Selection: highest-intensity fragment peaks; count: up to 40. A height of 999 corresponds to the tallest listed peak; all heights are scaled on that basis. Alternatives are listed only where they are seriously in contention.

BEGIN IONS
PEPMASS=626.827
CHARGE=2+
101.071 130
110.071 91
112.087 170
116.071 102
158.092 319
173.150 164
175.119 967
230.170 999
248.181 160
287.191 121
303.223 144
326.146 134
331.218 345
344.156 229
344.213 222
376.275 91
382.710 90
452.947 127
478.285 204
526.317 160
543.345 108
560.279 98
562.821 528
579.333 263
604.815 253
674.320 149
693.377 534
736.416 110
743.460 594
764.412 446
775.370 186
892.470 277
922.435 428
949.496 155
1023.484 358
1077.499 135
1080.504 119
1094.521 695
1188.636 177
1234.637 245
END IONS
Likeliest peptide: [TMT6plex]-TFTNAQGER
Confidence: 0.99
Other possibilities: none close
Elemental formula: C50[13C]4H86N15[15N]O18
Explained intensity: 57%
Backbone bonds with an ion: 8 of 8
Neutral mass: 1251.639 Da
Stretches of unproven order: none
Marked peaks: 101.07: imm Q; 112.09: imm R-NH3; 158.09: y1-NH3; 175.12: y1; 230.17: tag ion; 303.22: a1; 331.22: b1; 344.16: y3-NH3; 478.29: b2; 560.28: y5; 579.33: b3; 674.32: y6; 693.38: b4; 736.42: a5; 764.41: b5; 775.37: y7; 892.47: b6; 922.44: y8; 949.50: b7

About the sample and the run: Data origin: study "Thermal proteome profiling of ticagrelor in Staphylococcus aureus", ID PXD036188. The sample under study is from Staphylococcus aureus. Recorded for this sample: tmt mix: ticagrelor doses and temperatures (2D thermal proteome profiling). Proteins were subjected to digestion with trypsin. These spectra were measured on Q Exactive.